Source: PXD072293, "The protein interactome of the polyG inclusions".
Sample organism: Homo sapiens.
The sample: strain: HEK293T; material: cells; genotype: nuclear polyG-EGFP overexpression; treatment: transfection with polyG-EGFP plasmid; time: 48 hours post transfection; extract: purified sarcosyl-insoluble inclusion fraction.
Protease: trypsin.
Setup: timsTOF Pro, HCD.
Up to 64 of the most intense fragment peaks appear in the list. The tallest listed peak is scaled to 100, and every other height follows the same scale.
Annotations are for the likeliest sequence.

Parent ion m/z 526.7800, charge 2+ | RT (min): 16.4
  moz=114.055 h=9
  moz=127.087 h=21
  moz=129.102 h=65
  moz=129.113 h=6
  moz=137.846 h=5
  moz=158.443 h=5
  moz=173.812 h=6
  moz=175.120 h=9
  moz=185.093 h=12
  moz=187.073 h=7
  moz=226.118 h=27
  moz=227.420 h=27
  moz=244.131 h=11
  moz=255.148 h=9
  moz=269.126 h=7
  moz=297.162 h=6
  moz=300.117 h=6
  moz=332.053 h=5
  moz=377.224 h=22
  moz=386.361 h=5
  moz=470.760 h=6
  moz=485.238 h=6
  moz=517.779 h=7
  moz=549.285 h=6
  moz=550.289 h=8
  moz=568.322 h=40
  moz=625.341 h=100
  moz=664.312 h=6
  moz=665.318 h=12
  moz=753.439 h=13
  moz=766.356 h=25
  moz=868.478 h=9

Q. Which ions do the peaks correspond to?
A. [(175.12, "y1"), (568.32, "y6"), (625.34, "y7"), (753.44, "y8"), (377.22, "y8^2"), (868.48, "y9"), (114.06, "b1"), (185.09, "b2"), (300.12, "b3"), (485.24, "b5"), (255.15, "y2-17"), (517.78, "prec-18^2"), (187.07, "internal-AD"), (226.12, "internal-GPA"), (244.13, "internal-DK"), (129.11, "immonium R")]

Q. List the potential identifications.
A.
  [+42.0106]-AADKGPAAGPR 99%

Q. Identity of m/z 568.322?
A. m/z 568.322 = y6; the last 6 residues (PAAGPR), charge 1+.